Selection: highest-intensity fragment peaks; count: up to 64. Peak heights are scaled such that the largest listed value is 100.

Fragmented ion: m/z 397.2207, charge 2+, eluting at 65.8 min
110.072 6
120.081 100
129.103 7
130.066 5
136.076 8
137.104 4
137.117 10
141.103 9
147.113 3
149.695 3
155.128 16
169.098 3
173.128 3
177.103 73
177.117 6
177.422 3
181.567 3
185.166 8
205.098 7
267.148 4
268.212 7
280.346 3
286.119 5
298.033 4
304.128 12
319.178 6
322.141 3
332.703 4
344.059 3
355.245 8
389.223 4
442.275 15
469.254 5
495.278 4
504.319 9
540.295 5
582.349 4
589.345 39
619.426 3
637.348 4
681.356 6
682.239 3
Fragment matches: [(155.128, "y_1"), (268.212, "y_2"), (355.245, "y_3"), (442.275, "y_4"), (589.345, "y_5"), (205.098, "b_2"), (137.117, "y_1-H2O"), (177.103, "a_2"), (304.128, "int FSS-H2O"), (322.141, "int FSS"), (120.081, "imm F")]
Best match: GFFSSLK(+8.01)
Match confidence: firm, 99%
PTMs: a heavy SILAC label on K7 | Chemical formula: C32[13C]6H56N6[15N]2O10 | Bonds covered: 5 of 6 | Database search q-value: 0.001 | Taxon: Homo sapiens | Measured neutral mass: 792.427 Da

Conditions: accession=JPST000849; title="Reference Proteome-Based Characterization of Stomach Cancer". The biological source of the sample is Homo sapiens. Experimental condition: strain: SNU-1; material: cells; health: stomach cancer; fraction: fraction 7. The peptides result from digestion with trypsin. Setup: Q Exactive, HCD.